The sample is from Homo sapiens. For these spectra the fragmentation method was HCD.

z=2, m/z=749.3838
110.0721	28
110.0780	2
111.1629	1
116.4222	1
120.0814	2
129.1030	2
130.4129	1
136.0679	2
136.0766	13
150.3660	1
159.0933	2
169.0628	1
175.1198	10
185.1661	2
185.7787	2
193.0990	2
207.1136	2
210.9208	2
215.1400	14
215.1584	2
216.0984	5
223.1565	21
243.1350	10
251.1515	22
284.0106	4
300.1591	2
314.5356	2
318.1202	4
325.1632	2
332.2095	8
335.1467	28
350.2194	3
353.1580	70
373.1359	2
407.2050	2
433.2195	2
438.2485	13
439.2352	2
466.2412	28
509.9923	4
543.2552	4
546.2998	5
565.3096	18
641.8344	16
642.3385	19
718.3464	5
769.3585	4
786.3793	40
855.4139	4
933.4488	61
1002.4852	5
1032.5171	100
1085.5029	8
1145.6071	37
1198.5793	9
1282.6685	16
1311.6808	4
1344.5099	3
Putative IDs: {"SQHIVFPYSYTR": 0.99}
Mods: none; Chemical formula: C70H100N18O19; Mass error: +7.9 ppm; Share of listed intensity explained: 82%; Bonds covered: 7 of 11; Precursor neutral mass: 1496.753 Da
Marked peaks: y8+ 1032.5171, b3+ 353.1580, y7+ 933.4488, y6+ 786.3793, y9+ 1145.6071, b3-H2O+ 335.1467, imm H 110.0721, b4+ 466.2412, internal HI 251.1515, internal HI-CO 223.1565, y10++ isotope 642.3385, b5+ 565.3096, y10+ 1282.6685, y10++ 641.8344, imm Y 136.0766, a4+ 438.2485, y1+ 175.1198, b2+ 216.0984, y6-NH3+ 769.3585, internal HIV 350.2194, y3+ 439.2352, a3+ 325.1632, imm F 120.0814